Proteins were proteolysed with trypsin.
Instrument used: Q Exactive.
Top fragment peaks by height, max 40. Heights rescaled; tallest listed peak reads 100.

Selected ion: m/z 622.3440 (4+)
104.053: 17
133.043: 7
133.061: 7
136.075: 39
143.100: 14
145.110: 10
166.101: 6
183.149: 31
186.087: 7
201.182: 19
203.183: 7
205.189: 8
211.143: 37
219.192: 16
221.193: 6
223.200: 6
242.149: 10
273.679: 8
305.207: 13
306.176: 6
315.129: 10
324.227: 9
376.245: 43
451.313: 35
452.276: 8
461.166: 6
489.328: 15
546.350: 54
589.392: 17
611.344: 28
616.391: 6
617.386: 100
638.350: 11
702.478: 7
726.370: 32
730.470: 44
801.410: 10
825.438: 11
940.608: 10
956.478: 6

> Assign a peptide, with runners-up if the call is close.
[iTRAQ8plex]-AIGAIPLIQGEYMVDC[Carbamidomethyl]K[iTRAQ8plex] - 99%

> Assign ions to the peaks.
* 104.053 = imm(M)
* 133.043 = imm(C(cam))
* 136.075 = imm(Y)
* 183.149 = int IP-CO
* 186.087 = int QG
* 211.143 = int IP
* 242.149 = int IQ
* 305.207 = cleaved tag
* 306.176 = y_2++
* 315.129 = int QGE
* 324.227 = int IPL
* 376.245 = b_1+
* 451.313 = y_1+
* 489.328 = b_2+
* 546.350 = b_3+
* 589.392 = a_4+
* 611.344 = y_2+
* 617.386 = b_4+
* 638.350 = int PLIQGE
* 702.478 = a_5+
* 726.370 = y_3+
* 730.470 = b_5+
* 825.438 = y_4+
* 940.608 = b_7+
* 956.478 = y_5+

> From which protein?
Cathepsin D (K0G3E2), residues 300 to 316 (shared; other genes: 1).